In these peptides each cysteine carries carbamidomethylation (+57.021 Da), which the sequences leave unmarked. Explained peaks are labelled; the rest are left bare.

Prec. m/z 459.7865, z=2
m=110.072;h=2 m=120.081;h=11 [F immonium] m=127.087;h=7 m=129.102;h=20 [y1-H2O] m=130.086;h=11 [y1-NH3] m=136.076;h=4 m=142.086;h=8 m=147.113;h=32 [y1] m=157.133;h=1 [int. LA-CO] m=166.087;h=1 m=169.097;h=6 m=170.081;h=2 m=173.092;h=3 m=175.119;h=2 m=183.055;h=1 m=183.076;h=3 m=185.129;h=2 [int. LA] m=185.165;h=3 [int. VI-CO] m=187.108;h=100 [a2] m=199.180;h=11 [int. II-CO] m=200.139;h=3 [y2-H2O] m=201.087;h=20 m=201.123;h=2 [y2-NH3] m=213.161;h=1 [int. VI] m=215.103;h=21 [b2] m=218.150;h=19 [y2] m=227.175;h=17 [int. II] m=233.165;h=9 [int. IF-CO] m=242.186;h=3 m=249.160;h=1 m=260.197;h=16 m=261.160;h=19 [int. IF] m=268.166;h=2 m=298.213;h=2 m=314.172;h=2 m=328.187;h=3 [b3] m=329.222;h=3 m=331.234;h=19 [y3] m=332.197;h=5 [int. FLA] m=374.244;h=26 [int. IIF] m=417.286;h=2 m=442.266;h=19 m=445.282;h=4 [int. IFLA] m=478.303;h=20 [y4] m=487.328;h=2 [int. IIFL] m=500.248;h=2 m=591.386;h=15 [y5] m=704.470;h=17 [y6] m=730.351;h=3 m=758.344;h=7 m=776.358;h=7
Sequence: DVIIFLAK - secure, 99%
Mods: none
Elemental formula: C45H75N9O11
Monoisotopic mass: 917.5586 Da
Precursor mass error: -0.2 ppm
Backbone bonds with an ion: 6 of 7
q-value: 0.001
Protein's organism: Spodoptera frugiperda

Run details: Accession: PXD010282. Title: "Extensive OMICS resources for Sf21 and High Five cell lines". The study covers Spodoptera frugiperda and Trichoplusia ni. The peptides come from proteins digested with trypsin. Fragment m/z values are singly charged equivalents where a charge could be assigned, and as recorded otherwise.